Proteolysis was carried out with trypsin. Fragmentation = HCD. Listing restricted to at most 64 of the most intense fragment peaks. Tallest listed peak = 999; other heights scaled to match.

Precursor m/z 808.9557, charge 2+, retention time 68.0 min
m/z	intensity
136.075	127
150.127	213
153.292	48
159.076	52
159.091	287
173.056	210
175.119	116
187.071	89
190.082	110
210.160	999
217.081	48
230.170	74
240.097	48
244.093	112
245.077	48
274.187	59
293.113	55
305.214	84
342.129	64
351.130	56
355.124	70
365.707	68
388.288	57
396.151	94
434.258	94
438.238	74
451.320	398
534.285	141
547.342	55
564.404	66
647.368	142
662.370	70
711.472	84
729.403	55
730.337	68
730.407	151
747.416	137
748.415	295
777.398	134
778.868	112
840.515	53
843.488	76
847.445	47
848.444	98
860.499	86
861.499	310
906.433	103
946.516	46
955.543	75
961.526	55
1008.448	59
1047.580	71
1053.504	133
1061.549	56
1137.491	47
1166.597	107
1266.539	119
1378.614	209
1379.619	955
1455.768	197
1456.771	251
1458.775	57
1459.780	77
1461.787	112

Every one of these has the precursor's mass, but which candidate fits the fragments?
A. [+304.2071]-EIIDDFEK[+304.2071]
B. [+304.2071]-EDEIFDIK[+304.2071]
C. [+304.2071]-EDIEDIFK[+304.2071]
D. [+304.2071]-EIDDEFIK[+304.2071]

D, i.e. [+304.2071]-EIDDEFIK[+304.2071]. The matched b and y ions number 4 for A, 5 for B, 7 for C and 12 for D.

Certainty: 99%
Marked peaks: 451.320 [y1] | 564.404 [y2] | 711.472 [y3] | 840.515 [y4] | 955.543 [y5] | 434.258 [b1] | 547.342 [b2] | 662.370 [b3] | 777.398 [b4] | 906.433 [b5] | 1053.504 [b6] | 1166.597 [b7] | 305.214 [cleaved tag]